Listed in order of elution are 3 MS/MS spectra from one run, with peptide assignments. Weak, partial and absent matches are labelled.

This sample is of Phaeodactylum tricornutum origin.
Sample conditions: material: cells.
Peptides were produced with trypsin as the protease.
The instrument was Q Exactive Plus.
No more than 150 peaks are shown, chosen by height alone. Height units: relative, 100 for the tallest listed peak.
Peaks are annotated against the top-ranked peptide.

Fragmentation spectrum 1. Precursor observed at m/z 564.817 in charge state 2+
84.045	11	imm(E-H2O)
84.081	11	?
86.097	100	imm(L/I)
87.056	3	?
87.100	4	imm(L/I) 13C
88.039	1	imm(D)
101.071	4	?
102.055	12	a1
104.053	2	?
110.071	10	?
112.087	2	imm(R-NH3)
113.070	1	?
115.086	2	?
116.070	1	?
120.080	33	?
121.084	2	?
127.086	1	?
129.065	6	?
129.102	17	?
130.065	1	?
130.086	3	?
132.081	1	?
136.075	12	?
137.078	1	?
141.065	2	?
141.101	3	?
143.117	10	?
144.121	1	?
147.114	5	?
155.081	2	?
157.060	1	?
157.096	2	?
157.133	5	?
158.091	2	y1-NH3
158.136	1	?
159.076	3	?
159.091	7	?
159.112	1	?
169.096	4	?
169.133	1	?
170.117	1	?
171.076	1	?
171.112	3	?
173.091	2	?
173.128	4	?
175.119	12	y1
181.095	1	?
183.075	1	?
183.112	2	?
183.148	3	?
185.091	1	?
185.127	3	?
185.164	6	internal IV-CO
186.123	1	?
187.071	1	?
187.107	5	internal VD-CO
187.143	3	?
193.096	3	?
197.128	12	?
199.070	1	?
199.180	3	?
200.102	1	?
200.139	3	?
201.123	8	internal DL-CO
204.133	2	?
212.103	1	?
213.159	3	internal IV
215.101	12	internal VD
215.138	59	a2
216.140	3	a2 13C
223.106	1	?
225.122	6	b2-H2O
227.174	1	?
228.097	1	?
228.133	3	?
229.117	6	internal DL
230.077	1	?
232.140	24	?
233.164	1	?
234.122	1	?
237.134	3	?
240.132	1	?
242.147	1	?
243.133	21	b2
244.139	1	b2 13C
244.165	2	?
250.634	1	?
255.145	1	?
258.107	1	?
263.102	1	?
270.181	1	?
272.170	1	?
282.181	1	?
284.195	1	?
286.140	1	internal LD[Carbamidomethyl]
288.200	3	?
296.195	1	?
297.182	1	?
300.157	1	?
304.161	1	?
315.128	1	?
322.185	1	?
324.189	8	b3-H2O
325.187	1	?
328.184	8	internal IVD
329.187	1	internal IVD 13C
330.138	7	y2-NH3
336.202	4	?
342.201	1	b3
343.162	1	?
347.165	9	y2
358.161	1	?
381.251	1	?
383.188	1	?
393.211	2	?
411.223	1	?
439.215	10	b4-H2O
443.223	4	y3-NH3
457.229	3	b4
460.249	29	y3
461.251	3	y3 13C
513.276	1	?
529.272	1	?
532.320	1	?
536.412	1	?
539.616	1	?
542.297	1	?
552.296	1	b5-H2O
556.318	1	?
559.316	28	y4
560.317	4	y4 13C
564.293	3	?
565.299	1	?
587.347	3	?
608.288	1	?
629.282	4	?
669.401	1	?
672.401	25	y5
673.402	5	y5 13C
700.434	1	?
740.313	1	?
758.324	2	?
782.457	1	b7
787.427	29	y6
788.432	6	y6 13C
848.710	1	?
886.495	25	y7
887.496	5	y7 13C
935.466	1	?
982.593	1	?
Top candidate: EIVDLVLD[Carbamidomethyl]R
ID confidence: 75%

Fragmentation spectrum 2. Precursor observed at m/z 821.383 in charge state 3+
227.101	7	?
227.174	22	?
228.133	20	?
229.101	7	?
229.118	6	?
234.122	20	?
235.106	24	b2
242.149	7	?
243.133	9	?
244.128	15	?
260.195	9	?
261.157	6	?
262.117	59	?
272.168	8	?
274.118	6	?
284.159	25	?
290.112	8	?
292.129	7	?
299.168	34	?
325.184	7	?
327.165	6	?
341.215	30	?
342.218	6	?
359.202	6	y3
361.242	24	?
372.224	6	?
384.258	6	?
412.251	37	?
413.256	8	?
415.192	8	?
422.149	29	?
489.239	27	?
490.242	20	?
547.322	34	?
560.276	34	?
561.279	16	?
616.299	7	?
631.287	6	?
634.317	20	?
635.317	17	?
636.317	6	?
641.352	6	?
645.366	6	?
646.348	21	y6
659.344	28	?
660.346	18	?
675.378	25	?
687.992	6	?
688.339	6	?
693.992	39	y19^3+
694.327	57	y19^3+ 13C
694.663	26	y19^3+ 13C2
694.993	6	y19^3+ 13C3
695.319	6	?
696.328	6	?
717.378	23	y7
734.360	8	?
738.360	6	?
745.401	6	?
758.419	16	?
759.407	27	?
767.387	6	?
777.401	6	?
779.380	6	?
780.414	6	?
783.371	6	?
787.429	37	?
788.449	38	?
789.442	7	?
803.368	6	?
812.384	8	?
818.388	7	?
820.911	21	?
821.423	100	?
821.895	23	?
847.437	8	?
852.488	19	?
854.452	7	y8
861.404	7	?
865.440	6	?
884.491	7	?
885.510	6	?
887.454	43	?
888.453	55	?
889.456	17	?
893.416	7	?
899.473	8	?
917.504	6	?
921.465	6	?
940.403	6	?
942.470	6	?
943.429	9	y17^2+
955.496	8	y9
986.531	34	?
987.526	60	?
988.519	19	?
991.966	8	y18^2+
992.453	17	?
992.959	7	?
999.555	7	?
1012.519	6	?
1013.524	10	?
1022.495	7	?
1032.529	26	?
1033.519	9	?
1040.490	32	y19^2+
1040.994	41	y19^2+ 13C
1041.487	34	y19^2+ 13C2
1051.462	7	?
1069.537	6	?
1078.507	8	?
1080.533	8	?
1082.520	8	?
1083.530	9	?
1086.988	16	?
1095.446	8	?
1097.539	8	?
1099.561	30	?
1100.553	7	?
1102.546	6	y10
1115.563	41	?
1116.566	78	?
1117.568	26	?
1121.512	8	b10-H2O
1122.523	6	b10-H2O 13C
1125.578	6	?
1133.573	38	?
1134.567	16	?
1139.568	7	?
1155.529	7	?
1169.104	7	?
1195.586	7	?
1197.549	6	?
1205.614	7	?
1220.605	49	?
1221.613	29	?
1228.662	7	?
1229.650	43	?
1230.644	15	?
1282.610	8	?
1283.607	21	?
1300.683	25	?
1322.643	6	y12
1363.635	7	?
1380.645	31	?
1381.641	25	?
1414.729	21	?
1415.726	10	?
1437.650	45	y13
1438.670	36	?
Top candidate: AYFPPTFEADGYFTHATSVPSR picked at isotope +1
ID confidence: 85%
Elemental formula: C115H157N27O34
Matched intensity: 16%
Residues whose order the peaks leave open: A1-Y2, T6-A9, G11-Y12, T17-V19, P20-R22

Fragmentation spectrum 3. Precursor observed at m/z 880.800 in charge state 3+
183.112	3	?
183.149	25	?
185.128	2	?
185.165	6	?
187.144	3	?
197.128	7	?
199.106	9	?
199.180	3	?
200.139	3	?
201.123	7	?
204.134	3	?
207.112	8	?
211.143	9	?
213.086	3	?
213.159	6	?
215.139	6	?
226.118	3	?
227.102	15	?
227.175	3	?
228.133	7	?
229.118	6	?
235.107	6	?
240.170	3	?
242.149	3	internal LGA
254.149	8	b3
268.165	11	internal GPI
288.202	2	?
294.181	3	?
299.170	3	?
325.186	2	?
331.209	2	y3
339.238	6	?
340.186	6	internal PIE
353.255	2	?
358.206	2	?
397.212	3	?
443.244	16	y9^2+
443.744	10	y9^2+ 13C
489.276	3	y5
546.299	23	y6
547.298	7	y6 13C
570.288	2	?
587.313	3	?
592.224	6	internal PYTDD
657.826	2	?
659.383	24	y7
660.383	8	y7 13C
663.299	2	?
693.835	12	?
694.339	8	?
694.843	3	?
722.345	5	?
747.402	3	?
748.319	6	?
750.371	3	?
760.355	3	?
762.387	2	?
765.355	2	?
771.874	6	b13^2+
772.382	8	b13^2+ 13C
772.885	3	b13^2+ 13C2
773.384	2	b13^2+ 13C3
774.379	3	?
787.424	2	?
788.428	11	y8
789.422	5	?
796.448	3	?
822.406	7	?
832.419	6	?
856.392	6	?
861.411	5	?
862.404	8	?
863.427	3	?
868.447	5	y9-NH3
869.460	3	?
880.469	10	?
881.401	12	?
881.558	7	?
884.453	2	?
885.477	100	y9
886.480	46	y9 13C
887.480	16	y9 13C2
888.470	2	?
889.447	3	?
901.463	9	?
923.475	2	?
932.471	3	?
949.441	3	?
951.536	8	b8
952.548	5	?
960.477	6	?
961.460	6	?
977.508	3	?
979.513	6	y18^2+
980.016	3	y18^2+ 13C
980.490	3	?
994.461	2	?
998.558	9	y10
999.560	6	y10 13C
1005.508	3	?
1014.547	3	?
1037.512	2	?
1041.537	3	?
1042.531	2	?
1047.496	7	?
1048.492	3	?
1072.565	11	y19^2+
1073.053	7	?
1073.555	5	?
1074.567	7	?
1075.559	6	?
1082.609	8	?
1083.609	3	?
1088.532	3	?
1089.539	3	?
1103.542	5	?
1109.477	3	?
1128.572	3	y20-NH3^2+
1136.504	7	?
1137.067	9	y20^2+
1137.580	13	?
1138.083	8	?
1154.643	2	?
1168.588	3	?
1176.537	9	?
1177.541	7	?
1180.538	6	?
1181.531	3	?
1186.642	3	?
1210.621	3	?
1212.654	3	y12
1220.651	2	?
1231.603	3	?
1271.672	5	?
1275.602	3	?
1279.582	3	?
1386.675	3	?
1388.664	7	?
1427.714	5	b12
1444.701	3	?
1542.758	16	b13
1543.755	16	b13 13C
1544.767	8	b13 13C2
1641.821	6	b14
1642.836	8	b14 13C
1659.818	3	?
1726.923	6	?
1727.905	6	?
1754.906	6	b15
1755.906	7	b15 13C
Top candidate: VGPIEWLRPYTDDVLPELGASGVR picked at isotope +1
ID confidence: 99%
Elemental formula: C120H187N31O36
Matched intensity: 46%
Residues whose order the peaks leave open: V1-P3, L7-R8, P9-D12, A20-S21, G22-R24